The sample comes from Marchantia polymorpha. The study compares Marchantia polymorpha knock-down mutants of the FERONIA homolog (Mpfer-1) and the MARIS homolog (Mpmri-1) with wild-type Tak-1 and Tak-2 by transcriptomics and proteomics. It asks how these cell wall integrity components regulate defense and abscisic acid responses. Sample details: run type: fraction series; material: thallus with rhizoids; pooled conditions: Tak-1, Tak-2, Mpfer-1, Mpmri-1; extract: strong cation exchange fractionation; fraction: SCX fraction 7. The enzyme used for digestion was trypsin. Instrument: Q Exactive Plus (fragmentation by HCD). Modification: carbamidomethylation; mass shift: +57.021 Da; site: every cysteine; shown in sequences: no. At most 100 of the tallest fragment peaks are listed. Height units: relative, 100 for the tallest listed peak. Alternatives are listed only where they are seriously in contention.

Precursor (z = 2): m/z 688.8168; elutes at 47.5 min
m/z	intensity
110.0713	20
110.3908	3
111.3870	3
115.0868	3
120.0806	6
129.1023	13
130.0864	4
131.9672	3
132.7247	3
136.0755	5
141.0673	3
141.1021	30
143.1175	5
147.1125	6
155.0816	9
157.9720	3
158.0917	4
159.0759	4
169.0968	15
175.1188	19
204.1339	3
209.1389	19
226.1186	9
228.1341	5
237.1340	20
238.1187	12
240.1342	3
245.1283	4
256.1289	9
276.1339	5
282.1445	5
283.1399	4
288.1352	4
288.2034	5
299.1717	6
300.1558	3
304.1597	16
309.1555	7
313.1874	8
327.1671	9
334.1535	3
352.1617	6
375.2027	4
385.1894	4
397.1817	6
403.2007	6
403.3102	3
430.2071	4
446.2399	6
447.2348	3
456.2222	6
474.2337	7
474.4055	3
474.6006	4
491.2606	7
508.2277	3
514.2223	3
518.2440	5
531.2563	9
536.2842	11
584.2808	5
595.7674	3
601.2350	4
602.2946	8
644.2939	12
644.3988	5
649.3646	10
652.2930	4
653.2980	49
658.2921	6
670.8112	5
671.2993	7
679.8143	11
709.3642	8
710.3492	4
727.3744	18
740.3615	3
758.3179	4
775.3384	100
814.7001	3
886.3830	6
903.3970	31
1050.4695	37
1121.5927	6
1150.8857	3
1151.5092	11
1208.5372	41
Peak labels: [(175.1188, "y1"), (304.1597, "y2"), (775.3384, "y6"), (903.3970, "y7"), (1050.4695, "y8"), (1151.5092, "y9"), (1208.5372, "y10"), (653.2980, "y11^2"), (169.0968, "b2"), (226.1186, "b3"), (327.1671, "b4"), (474.2337, "b5"), (602.2946, "b6"), (158.0917, "y1-NH3"), (758.3179, "y6-NH3"), (595.7674, "y10-H2O^2"), (644.2939, "y11-H2O^2"), (309.1555, "b4-H2O"), (456.2222, "b5-H2O"), (584.2808, "b6-H2O"), (141.1021, "a2"), (299.1717, "a4"), (446.2399, "a5"), (679.8143, "precursor-H2O^2"), (141.0673, "int(GT-H2O)"), (155.0816, "int(PG)"), (159.0759, "int(GT)"), (238.1187, "int(PGT-H2O)"), (256.1289, "int(PGT)"), (276.1339, "int(FQ)"), (403.2007, "int(PGTF)"), (531.2563, "int(PGTFQ)"), (120.0806, "immonium F")]
Possible peptides:
* APGTFQPNMEER (prob. 0.99)
Mods: none
Elemental formula: C58H89N17O20S
Theoretical neutral mass: 1375.6190 Da
Intensity explained: 62%
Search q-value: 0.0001